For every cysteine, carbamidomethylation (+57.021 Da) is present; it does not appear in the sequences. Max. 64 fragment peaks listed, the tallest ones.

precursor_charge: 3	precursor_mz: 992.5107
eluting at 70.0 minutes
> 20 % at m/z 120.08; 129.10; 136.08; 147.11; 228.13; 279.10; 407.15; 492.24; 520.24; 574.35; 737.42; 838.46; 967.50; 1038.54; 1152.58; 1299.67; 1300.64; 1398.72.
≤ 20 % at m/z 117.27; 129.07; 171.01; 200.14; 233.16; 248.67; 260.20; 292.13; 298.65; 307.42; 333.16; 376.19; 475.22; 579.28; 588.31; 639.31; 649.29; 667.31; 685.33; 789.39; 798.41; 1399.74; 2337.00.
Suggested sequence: GAYDIFLNAKEQNIVFNAETYSNLIK (confident)
Calculated monoisotopic mass: 2974.5076 Da; Cleavages seen: 15 of 25; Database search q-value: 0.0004; From protein: Leucine-rich PPR motif-containing protein, mitochondrial (LRPPRC, P42704); Residues: 1050-1075; Organism: Homo sapiens; Neutral mass: 2974.510 Da; Residues the ladder does not order: G1-A2, L7-I14, S22-L24
Peaks accounted for:
Imm-F 120.08
b2 129.07
y1-H2O 129.10
Imm-Y 136.08
y1 147.11
AK internal 200.14
LN internal 228.13
y2 260.20
YD internal 279.10
b3 292.13
FNA internal 333.16
DIF internal 376.19
b4 407.15
a5 492.24
b5 520.24
y5 574.35
a6 639.31
b6-H2O 649.29
b6 667.31
y6 737.42
b14²⁺ 789.39
y7 838.46
y8 967.50
y9 1038.54
y10 1152.58
y11 1299.67
y12 1398.72

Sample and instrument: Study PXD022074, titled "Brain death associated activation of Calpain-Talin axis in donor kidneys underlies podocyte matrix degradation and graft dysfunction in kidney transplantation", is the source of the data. The specimen is from Homo sapiens. The sample: run type: fraction series; material: kidney cortex biopsy, pooled; fraction: gel slice 06. Enzymatic digestion was performed using trypsin. Recorded on Q Exactive HF.